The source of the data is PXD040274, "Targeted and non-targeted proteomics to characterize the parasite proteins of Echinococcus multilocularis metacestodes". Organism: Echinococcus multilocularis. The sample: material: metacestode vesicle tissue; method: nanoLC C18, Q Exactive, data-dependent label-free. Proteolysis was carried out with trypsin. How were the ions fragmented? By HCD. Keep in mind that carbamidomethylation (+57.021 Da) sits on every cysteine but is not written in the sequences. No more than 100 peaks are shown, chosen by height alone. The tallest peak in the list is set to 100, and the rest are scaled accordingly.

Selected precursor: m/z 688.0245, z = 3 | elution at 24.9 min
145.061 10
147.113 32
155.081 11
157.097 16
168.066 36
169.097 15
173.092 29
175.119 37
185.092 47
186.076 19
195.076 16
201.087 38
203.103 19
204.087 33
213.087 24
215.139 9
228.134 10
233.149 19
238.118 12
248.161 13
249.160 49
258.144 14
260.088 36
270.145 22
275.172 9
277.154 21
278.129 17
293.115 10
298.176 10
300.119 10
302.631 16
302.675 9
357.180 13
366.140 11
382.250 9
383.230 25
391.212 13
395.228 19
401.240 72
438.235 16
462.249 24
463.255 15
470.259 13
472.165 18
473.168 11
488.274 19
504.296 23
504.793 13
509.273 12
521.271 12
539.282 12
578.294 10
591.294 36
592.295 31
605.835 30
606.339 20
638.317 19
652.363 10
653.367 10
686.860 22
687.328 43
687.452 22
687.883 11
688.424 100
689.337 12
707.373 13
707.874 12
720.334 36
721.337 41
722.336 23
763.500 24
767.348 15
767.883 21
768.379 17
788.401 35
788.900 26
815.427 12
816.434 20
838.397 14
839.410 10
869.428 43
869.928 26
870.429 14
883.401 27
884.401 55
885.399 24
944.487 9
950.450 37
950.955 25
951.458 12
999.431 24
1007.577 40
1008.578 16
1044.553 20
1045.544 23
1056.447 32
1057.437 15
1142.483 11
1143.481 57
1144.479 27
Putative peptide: SPISPSGSQIDDDPKLIHR
Confidence: speculative, 35%
Annotated peaks: a2 157.097, y1 175.119, b2 185.092, b3 298.176, y6 2+ 382.250, y8-H2O 2+ 488.274, y6 763.500, b18 2+ 944.487